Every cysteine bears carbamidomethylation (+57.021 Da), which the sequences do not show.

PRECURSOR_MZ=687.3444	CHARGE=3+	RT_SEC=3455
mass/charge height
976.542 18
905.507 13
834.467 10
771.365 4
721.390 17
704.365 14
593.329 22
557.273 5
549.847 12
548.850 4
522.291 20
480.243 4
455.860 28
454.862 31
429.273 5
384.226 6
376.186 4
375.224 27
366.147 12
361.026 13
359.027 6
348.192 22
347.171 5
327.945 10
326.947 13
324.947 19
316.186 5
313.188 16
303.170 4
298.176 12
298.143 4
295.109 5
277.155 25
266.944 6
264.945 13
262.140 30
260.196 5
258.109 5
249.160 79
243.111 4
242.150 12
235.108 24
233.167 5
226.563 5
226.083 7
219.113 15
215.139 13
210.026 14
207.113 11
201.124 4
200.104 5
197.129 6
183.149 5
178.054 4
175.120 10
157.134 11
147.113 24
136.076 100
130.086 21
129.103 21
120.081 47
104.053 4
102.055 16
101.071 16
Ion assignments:
  101.07 Imm-Q
  102.06 Imm-E
  104.05 Imm-M
  120.08 Imm-F
  129.10 y1-H2O
  130.09 y1-NH3
  136.08 Imm-Y
  147.11 y1
  200.10 internal QA
  207.11 internal AY-CO
  219.11 internal AF
  235.11 internal AY
  242.15 internal IQ
  243.11 internal NQ
  249.16 a2
  258.11 internal QE
  262.14 y2
  277.16 b2
  295.11 internal YM
  313.19 internal AIQ
  347.17 internal QAF
  348.19 b3
  366.15 internal AYM
  375.22 y3
  376.19 internal FLD
  384.23 internal AAIQ
  522.29 y4
  593.33 y5
  704.37 y6-NH3
  721.39 y6
  834.47 y7
  905.51 y8
  976.54 y9
Proposed peptides:
  YIAYMANQEAAIQAFLDK (prob. 99%)
Formula: C94H142N22O28S
Theoretical neutral mass: 2059.0085 Da
Precursor mass error: +1.4 ppm
Share of listed intensity explained: 70%
Bonds covered: 11 of 17
Species: Homo sapiens
Measured neutral mass: 2059.011 Da

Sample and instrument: Material from Homo sapiens was analysed. Sample details: material: ejaculated spermatozoa. Proteolysis: trypsin. Fragmentation | HCD.